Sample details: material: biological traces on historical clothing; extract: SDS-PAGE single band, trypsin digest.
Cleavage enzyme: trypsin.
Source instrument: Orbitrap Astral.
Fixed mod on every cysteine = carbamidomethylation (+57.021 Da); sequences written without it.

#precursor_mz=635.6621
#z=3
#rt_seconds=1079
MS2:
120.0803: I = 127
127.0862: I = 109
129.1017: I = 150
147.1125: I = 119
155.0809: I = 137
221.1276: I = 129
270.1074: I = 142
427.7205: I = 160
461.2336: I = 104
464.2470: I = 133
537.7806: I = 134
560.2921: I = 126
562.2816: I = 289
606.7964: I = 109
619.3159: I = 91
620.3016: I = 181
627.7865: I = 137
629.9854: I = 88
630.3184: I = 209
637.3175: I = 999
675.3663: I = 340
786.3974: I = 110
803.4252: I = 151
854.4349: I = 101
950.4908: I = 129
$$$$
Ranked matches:
#1 GPDNKKDVTFQLTENAK (0.99)
PTMs: none; Calculated monoisotopic mass: 1903.9640 Da; Precursor mass error: +0.3 ppm; Matched intensity: 53%; Bond coverage: 9 of 16; Neutral mass: 1903.964 Da; Order not shown by the fragments: G1-P2, N4-V8, E14-A16
Matched peaks:
| m/z | ion |
|---|---|
| 147.1125 | y1+ +K |
| 461.2336 | y4+ +ENA |
| 562.2816 | y5+ +T |
| 675.3663 | y6+ +L |
| 803.4252 | y7+ +Q |
| 950.4908 | y8+ +F |
| 155.0809 | b2+ +GP |
| 270.1074 | b3+ +D |
| 854.4349 | b8+ |
| 427.7205 | b8++ |
| 129.1017 | y1-H2O+ |
| 786.3974 | y7-NH3+ |
| 606.7964 | b11-H2O++ |
| 127.0862 | a2+ |
| 629.9854 | parent-NH3+++ |
| 120.0803 | imm(F) |